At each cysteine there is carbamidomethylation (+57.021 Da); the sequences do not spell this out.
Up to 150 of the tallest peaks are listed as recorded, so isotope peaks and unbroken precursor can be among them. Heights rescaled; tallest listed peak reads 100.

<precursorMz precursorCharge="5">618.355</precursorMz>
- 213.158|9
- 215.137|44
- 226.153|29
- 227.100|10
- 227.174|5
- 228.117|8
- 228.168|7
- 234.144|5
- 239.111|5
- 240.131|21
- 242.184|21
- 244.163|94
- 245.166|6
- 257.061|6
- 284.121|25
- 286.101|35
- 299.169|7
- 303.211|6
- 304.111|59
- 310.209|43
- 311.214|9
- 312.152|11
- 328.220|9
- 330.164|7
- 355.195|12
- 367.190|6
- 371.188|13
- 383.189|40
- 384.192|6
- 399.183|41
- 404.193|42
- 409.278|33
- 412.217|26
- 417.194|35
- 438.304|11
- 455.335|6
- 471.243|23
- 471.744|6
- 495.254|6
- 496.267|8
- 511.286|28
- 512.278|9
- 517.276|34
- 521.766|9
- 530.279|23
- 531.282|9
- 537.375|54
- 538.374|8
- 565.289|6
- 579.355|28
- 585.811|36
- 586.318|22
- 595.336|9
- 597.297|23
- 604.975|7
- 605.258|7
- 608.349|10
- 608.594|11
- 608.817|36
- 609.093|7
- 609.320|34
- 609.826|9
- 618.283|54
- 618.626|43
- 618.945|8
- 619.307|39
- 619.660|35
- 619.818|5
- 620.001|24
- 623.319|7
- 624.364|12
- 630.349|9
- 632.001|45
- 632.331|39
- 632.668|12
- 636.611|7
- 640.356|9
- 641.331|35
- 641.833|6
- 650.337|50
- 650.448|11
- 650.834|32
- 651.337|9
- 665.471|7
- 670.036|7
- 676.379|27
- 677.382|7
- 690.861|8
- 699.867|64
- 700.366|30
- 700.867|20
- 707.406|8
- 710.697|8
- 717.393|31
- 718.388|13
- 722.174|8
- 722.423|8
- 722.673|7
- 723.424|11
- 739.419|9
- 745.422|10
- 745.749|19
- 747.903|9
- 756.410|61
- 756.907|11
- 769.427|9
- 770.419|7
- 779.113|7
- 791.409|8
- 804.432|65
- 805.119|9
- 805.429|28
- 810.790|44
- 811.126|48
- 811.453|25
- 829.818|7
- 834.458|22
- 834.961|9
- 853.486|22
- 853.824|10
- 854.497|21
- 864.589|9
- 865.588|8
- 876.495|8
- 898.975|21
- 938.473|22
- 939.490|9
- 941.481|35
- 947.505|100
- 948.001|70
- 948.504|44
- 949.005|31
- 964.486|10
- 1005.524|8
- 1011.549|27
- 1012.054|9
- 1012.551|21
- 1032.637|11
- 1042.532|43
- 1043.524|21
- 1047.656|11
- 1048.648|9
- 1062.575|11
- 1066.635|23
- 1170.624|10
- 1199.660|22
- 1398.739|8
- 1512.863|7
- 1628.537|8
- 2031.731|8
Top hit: SDTLIKPVLVKPEGVLVEKTHSSLLCPK
Estimated confidence: high
Formula: C139H239N35O41S
Monoisotopic mass: 3086.7413 Da
Intensity explained: 69%
Bonds covered: 22 of 27
From protein: Alpha-2-macroglobulin-like protein 1 (A2ML1, A8K2U0)
Position in protein: 894-921
Organism: Homo sapiens
Observed mass: 3086.739 Da
Stretches of unproven order: S1-T3, P7-V8, L9-V10, P27-K28
Marked peaks: 213.158 internal VL | 215.137 internal TL | 226.153 y2-H2O | 227.100 internal PE | 227.174 internal LI | 228.168 internal VK | 239.111 internal TH | 242.184 internal IK | 244.163 y2 | 245.166 y2 13C | 284.121 internal PEG | 286.101 b3-H2O | 304.111 b3 | 310.209 internal PVL | 311.214 internal PVL 13C | 312.152 internal DTL-H2O | 328.220 internal TLI | 330.164 internal DTL | 355.195 internal KPE | 383.189 internal PEGV | 384.192 internal PEGV 13C | 399.183 b4-H2O | 404.193 y3 | 409.278 internal PVLV | 412.217 internal KPEG | 417.194 b4 | 438.304 internal IKPV | 471.243 y8 2+ | 471.744 y8 2+ 13C | 517.276 y4 | 521.766 y9 2+ | 530.279 b5 | 531.282 b5 13C | 537.375 internal PVLVK | 538.374 internal PVLVK 13C | 585.811 y10 2+ | 595.336 internal PEGVLV | 630.349 y5 | 632.001 y17 3+ | 632.331 y17 3+ 13C | 632.668 y17 3+ 13C2 | 640.356 b6-H2O | 641.331 y11-H2O 2+ | 641.833 y11-H2O 2+ 13C | 650.337 y11 2+ | 650.834 y11 2+ 13C | 651.337 y11 2+ 13C2 | 690.861 y12-H2O 2+ | 699.867 y12 2+ | 700.366 y12 2+ 13C | 700.867 y12 2+ 13C2 | 717.393 y6 | 739.419 b14 2+ | 745.422 y20 3+ | 745.749 y20 3+ 13C | 747.903 y13-NH3 2+ | 756.410 y13 2+ | 756.907 y13 2+ 13C | 804.432 y7 | 805.429 y7 13C | 810.790 y22 3+ | 811.126 y22 3+ 13C | 811.453 y22 3+ 13C2 | 834.458 y15 2+ | 834.961 y15 2+ 13C | 853.486 y23 3+ | 853.824 y23 3+ 13C | 898.975 y16 2+ | 941.481 y8 | 947.505 y17 2+ | 948.001 y17 2+ 13C | 948.504 y17 2+ 13C2 | 949.005 y17 2+ 13C3 | 1011.549 y18 2+ | 1012.054 y18 2+ 13C | 1012.551 y18 2+ 13C2 | 1042.532 y9 | 1066.635 b10 | 1170.624 y10 | 1398.739 y12

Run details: The sample was prepared from Homo sapiens. Protein cleavage by trypsin. Fragmentation was carried out by HCD.